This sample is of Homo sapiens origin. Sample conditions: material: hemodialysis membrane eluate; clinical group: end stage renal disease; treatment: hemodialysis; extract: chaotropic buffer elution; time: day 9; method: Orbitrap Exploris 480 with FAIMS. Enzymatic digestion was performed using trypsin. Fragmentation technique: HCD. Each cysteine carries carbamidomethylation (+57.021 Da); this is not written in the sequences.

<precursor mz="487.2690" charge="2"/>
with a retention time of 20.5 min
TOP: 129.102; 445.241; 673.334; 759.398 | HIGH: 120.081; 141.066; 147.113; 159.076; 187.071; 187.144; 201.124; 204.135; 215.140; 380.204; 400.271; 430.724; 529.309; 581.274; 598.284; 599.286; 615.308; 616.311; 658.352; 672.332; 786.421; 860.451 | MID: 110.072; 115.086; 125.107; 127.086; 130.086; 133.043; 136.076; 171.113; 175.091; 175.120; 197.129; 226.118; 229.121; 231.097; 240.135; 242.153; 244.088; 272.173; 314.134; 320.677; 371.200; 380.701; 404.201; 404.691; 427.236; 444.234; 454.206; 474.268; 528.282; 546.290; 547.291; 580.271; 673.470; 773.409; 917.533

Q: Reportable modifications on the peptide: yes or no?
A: No, none to report.

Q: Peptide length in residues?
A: 8 residues.

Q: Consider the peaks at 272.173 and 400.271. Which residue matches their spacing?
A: Gap 128.098: lysine (K), residue mass 128.095.

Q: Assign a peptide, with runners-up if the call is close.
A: LTTEEKPR
Match confidence: almost certain, 99%
Also possible: -

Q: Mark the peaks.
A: {"y1": 175.120, "y2": 272.173, "y3": 400.271, "y4": 529.309, "y5": 658.352, "y6": 759.398, "y6^2+": 380.204, "y7": 860.451, "y7^2+": 430.724, "b2": 215.140, "y5-18^2+": 320.677, "y6-18^2+": 371.200, "b2-18": 197.129, "a2": 187.144}

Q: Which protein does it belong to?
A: Proline-rich acidic protein 1 (PRAP1, Q96NZ9), residues 71 to 78.

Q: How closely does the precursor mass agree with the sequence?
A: The m/z calculates to 487.2693, so the error is -0.6 ppm.

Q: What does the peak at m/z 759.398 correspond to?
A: The peak at m/z 759.398 belongs to y6, i.e. the last 6 residues (TEEKPR), charge 1+.

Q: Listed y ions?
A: y1, y2, y3, y4, y5, y6 and y7.